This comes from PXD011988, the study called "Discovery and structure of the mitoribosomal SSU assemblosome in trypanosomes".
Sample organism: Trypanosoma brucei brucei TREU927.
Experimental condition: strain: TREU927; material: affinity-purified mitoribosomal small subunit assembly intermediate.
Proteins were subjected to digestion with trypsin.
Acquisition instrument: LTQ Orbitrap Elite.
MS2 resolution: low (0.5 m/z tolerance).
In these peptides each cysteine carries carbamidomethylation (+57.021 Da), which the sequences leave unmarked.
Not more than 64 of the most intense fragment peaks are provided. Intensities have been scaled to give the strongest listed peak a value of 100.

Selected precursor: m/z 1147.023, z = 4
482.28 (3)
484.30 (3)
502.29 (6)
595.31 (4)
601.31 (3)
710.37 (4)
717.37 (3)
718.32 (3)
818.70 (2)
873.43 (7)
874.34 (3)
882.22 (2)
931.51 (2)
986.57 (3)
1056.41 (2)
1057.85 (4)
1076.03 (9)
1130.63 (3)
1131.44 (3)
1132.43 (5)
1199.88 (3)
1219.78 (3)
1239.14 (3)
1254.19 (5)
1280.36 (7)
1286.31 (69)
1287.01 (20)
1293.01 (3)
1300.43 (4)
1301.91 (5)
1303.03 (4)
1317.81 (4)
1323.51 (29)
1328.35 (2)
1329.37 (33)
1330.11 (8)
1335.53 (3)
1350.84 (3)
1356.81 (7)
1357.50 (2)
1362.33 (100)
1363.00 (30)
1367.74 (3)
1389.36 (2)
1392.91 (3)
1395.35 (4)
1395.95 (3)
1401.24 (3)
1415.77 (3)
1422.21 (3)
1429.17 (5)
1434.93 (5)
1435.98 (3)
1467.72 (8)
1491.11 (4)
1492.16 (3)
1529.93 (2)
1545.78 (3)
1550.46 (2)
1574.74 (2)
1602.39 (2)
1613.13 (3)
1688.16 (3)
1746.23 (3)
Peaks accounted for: y3 +CFR at 482.28; y4 +I at 595.31; y5 +D at 710.37; y6 +Y at 873.43; y7 +L at 986.57; y18++ at 1130.63; y23++ at 1422.21; y32+++ at 1286.31; y34+++ +VE at 1362.33; b5 at 502.29; b6 +V at 601.31; b24++ at 1329.37; b5-H2O at 484.30; y6 13C at 874.34
Ranking:
1. VSDTVVEPYNTTLSVHQLVENSDESMCIDNEALYDICFR with a sodium ion in place of a proton (+21.982 Da); the site is not settled [very likely, 90%]
Protein match: Tubulin beta chain (TB927.1.2330, Q4GYY6) | Position in protein: 175-213 | Neutral mass: 4584.063 Da